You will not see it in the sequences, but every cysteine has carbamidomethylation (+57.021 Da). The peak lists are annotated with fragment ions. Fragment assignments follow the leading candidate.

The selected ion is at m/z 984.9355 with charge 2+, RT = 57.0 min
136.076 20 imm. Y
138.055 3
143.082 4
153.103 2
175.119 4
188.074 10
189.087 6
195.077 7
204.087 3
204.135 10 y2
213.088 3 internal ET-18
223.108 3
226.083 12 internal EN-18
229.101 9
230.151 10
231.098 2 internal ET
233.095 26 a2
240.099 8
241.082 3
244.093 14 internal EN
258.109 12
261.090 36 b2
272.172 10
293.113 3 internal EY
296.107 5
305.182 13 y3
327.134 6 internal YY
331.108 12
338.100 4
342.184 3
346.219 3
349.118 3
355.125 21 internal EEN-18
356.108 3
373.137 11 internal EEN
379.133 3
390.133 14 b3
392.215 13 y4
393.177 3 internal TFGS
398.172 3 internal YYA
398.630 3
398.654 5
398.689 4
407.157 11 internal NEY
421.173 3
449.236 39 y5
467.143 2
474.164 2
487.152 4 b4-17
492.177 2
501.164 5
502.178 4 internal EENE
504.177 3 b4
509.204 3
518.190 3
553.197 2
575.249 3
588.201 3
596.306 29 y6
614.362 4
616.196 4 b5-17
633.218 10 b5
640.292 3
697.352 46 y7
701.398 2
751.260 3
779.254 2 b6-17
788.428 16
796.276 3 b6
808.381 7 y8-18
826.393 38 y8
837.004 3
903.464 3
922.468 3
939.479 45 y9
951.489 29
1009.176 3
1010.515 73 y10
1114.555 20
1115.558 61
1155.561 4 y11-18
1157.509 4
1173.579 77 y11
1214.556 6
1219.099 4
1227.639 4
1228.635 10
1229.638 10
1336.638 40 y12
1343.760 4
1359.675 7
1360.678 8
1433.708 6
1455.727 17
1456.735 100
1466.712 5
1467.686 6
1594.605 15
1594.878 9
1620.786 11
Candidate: MEENEYYAIETFGSTGK, 0.99
Chemical formula: C86H125N19O32S; Error: +5.4 ppm; Share of listed intensity explained: 55%; Cleavages seen: 14 of 16; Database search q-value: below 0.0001; From protein: Methionine aminopeptidase 2 (G4VD99); Position in protein: 340-356; Organism: Schistosoma mansoni; Observed mass: 1967.856 Da; Order taken from the database: M1-E2, G16-K17
Likely interfering peptide: TSCYPMIYYSSTQLPR [z=2] - 175.119 [y1]; 189.087 [b2]; 272.172 [y2]; 349.118 [b3]; 614.362 [y5]; 701.398 [y6]; 788.428 [y7]; 951.489 [y8]; 1114.555 [y9]; 1227.639 [y10]; 1455.727 [y12]

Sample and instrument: Origin (species): Schistosoma mansoni. The sample: material: esophageal fragment; time: adult, 45 days after mouse infection. The digesting enzyme was trypsin.